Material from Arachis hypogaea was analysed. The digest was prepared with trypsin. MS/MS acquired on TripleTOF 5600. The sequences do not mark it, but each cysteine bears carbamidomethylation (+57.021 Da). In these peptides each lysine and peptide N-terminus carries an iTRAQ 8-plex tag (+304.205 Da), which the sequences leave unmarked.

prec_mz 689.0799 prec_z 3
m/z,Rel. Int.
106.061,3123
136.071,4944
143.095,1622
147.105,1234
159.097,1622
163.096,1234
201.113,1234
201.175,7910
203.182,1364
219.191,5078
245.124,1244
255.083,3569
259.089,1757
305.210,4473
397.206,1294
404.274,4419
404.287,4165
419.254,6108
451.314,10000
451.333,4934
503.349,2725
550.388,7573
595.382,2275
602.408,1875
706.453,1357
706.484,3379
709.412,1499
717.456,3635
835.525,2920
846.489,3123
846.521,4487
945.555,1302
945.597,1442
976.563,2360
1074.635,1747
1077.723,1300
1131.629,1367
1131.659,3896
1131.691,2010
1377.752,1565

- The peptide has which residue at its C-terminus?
  Lysine (K)

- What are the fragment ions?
  451.314 = y1 +K | 550.388 = y2 +V | 706.484 = y4 +GV | 835.525 = y5 +E | 404.287 = b1 +V | 503.349 = b2 +V | 602.408 = b3 +V | 717.456 = b4 +D | 846.489 = b5 +E | 945.555 = b6 +V | 1131.629 = b8 +EG

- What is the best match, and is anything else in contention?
  VVVDEVEGVEGVVK - confident

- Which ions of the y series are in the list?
  y1, y2, y4 and y5.

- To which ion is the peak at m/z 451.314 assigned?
  You are looking at y1 at m/z 451.314, which corresponds to the last residue (K), charge 1+.

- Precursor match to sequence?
  Referenced to the computed m/z of 689.0715, the error is +12.1 ppm.

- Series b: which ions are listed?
  b1, b2, b3, b4, b5, b6 and b8.